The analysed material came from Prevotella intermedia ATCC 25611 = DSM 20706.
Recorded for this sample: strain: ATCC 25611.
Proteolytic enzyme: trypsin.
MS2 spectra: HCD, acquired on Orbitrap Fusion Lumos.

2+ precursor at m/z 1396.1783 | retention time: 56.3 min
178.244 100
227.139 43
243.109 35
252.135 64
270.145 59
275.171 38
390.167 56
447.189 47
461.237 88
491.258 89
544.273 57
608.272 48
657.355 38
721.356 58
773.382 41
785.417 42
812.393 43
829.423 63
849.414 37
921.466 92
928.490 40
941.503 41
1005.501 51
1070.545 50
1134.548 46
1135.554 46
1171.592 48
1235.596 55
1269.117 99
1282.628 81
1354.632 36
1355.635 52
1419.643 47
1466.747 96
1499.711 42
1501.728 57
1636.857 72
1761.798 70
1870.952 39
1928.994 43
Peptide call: (+26.02)-EVPYEGYGPHGIAIFVDTLTDNTTR
Chance of being right: 30%
Precursor neutral mass: 2790.342 Da
What each peak is: 227.139: a2 | 390.167: internal-PYE | 447.189: internal-PYEG | 491.258: y4 | 921.466: y8 | 1135.554: y10 | 1269.117: y23 2+ | 1282.628: y11 | 1466.747: y13 | 1636.857: y15 | 1870.952: y17